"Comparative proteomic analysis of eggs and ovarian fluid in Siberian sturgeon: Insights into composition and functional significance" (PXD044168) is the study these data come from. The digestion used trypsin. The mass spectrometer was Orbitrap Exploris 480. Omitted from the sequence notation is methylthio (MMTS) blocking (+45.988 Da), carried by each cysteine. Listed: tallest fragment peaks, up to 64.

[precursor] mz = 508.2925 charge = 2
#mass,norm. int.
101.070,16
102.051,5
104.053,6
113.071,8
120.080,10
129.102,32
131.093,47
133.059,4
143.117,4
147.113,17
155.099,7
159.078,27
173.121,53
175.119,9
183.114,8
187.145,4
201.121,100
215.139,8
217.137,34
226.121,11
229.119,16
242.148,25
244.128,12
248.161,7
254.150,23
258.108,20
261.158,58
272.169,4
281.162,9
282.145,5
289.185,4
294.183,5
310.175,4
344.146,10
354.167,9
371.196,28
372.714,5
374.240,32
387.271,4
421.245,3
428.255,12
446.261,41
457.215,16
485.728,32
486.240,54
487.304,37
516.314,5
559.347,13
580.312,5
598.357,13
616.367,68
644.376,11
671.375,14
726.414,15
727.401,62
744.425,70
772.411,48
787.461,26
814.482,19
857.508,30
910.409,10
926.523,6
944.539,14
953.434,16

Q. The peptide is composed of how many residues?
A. Residue count: 9.

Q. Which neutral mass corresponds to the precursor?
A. Using (m/z − 1.00728) × 2, the mass is 1014.570 Da.

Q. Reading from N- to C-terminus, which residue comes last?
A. K, that is, lysine.

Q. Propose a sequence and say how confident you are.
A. ASLQELLNK (high, 99%)

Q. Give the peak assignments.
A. y1 (147.113) | y2 (261.158) | y3 (374.240) | y5 (616.367) | y6 (744.425) | y6²⁺ (372.714) | y7 (857.508) | y8 (944.539) | b2 (159.078) | y1-H2O (129.102) | y2-NH3 (244.128) | y5-H2O (598.357) | y6-H2O (726.414) | y6-NH3 (727.401) | y8-H2O (926.523) | b3-H2O (254.150) | imm Q (101.070)
Probable second peptide in the scan: DIDILPTTK (2+, m/z 508.29): b2 (229.119) | y2 (248.161) | b3 (344.146) | y4 (446.261) | y5 (559.347) | y7 (787.461)